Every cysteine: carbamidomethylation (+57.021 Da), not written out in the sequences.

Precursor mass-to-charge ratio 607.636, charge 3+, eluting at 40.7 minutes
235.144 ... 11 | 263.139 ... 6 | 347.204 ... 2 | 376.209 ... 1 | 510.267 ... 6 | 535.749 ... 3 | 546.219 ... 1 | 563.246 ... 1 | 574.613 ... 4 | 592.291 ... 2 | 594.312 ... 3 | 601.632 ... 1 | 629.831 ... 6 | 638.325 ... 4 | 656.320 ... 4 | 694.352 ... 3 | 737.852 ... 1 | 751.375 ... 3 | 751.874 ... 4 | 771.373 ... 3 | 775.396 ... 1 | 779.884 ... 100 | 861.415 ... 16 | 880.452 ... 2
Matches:
  VYGNEAGHIELQYTAR | 99%
Calculated monoisotopic mass: 1819.8853 Da
Bonds covered: 11 of 15
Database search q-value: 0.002
Observed mass: 1819.886 Da
Specificity: one end was not made by the enzyme
Stretches of unproven order: G7-I9, T14-R16
Ion assignments:
235.144 ... 11 = a2+ | 263.139 ... 6 = b2+ | 347.204 ... 2 = y3+ | 376.209 ... 1 = y6++ | 510.267 ... 6 = y4+ | 535.749 ... 3 = b10++ | 546.219 ... 1 = b5-NH3+ | 563.246 ... 1 = b5+ | 574.613 ... 4 = y15+++ | 592.291 ... 2 = b11++ | 594.312 ... 3 = y10++ | 601.632 ... 1 = p-H2O+++ | 629.831 ... 6 = y11++ | 638.325 ... 4 = y5+ | 656.320 ... 4 = b12++ | 694.352 ... 3 = y12++ | 737.852 ... 1 = b13++ | 751.375 ... 3 = y13++ | 751.874 ... 4 = y13++ isotope | 771.373 ... 3 = y14-NH3++ | 775.396 ... 1 = unassigned | 779.884 ... 100 = y14++ | 861.415 ... 16 = y15++ | 880.452 ... 2 = y7+

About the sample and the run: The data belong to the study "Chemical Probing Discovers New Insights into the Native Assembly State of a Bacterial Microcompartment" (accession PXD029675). The biological source of the sample is Salmonella enterica subsp. enterica serovar Typhimurium str. LT2. Conditions of this sample: strain: LT2; treatment: DSSO cross-linker. The proteins underwent trypsin digestion. Acquisition details: instrument Orbitrap Fusion Lumos, fragmentation CID.